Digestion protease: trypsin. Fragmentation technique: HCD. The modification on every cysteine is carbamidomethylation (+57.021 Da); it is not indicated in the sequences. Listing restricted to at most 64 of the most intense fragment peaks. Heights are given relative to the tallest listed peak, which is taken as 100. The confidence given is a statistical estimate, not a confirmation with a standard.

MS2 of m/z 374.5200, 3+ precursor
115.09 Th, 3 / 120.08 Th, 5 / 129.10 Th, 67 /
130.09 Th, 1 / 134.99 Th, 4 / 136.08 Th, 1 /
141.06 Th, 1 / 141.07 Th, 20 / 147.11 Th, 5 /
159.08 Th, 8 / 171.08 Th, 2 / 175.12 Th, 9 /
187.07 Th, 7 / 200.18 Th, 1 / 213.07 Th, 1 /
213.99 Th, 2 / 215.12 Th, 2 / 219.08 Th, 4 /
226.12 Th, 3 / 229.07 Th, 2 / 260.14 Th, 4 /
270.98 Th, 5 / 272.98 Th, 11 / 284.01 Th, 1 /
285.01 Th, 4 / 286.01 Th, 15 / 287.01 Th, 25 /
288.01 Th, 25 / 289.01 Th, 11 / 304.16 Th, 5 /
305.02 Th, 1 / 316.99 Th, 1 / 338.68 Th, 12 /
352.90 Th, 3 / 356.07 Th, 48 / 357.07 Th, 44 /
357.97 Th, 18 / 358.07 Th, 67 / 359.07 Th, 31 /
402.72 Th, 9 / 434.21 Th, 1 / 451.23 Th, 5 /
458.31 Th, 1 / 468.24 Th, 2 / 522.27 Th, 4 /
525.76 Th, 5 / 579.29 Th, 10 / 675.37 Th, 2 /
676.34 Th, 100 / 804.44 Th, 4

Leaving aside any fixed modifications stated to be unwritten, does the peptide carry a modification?
Yes, the following: deamidation on Q9.

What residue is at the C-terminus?
Arginine (R)

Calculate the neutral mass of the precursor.
Take the m/z, subtract 1.00728, multiply what remains by 3, and you get 1120.538 Da.

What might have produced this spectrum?
ADMKPGAFQ(deam)R (prob. 0.99)

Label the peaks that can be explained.
ion	m/z
imm F	120.08
a2	159.08
y1	175.12
b2	187.07
y3++	226.12
y2	304.16
y6++	338.68
y7++	402.72
y3-NH3	434.21
y3	451.23
y8++	468.24
y4	522.27
y9++	525.76
y5	579.29
y6	676.34
y7	804.44

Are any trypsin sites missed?
No site was missed.

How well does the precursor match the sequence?
The calculated value is m/z 374.5185, and the resulting error is +4.1 ppm.

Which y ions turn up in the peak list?
y1, y2, y3, y4, y5, y6, y7, y8 and y9.